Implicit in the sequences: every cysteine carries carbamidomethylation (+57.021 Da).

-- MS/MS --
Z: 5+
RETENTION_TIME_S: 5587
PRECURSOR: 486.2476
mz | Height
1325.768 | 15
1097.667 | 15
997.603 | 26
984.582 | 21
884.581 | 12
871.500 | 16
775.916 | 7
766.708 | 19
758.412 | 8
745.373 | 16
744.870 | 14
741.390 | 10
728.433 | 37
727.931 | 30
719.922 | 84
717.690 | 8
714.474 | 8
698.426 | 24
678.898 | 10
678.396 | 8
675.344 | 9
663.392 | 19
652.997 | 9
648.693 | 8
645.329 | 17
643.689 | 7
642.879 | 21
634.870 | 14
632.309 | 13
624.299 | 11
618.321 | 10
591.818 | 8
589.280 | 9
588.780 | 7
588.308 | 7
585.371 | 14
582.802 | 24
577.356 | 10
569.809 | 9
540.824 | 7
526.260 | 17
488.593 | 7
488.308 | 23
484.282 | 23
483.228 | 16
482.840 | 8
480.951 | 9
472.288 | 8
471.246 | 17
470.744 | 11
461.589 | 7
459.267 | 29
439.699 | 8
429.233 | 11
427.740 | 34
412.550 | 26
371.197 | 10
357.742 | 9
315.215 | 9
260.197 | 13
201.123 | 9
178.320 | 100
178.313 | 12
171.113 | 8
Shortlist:
1) LLHFHMGSQIANLADYQHGFK (firm)
Modified residues: none
Precursor mass error: +2.6 ppm
Matched intensity: 23%
Bonds covered: 10 of 20
Order not fixed by the main ion series: L1-S8, D15-Q17, H18-G19
Assigned peaks: y(8)^2 at 483.228, y(11)^2 at 632.309, z(7)^2 at 439.699, z(10)^2 at 588.780, z(11)^2 at 624.299, z(13)^2 at 744.870, b(9)^2 at 526.260, b(10)^2 at 582.802, b(11)^2 at 618.321, b(11)^3 at 412.550, b(12)^2 at 675.344, c(8)^2 at 470.744, c(14)^2 at 775.916, c(17)^3 at 652.997, c(19)^3 at 717.690, c(20)^3 at 766.708, parent-NH3^5 at 482.840, z(10)^2+i at 589.280, z(13)^2+i at 745.373

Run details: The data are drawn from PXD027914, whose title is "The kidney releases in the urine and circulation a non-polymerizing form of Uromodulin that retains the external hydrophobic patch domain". Sample conditions: organism: Homo sapiens; method: Orbitrap Fusion Lumos, trypsin digest, EThcD. Enzyme used for proteolysis: trypsin. Fragmentation by EThcD.